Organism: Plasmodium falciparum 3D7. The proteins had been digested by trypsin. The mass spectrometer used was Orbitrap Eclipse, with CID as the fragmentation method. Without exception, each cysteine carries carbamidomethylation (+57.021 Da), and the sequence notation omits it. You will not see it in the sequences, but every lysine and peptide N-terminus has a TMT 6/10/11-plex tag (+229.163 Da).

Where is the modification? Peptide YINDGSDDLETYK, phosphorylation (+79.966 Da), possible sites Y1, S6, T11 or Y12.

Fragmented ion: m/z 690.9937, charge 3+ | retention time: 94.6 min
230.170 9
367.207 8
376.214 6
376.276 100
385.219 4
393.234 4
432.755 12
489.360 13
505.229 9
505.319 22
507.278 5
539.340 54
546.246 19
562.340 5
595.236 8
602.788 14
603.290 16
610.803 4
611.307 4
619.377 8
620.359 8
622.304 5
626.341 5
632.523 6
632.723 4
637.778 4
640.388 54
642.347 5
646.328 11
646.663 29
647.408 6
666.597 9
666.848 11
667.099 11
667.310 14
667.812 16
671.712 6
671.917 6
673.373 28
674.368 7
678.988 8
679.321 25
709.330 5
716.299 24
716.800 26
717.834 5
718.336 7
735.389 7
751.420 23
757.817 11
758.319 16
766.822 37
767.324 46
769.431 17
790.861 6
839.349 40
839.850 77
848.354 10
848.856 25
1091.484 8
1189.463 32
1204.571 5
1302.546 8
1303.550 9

The ions b1 at 393.234, b3 at 620.359 and b4 at 735.389 fit S6 and not Y1. The fragment evidence, y3 at 640.388, y4 at 769.431 and b8 at 1189.463, agrees with S6 but not with T11. Modification at S6 explains y2 at 539.340, y3 at 640.388 and b8 at 1189.463; modification at Y12 does not. S6 carries the modification: YINDGS[+79.9663]DDLETYK.

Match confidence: 99%
Peak assignments: 376.276 (y1), 539.340 (y2), 640.388 (y3), 1189.463 (b8), 751.420 (y4-H2O), 769.431 (y4), 432.755 (y5-H2O++), 230.170 (tag ion), 1303.550 (b9 iso1), 1302.546 (b9), 1091.484 (b8-H3PO4), 620.359 (b3), 735.389 (b4), 376.214 (y4-H2O++), 1204.571 (b9-H3PO4), 385.219 (y4++), 393.234 (b1)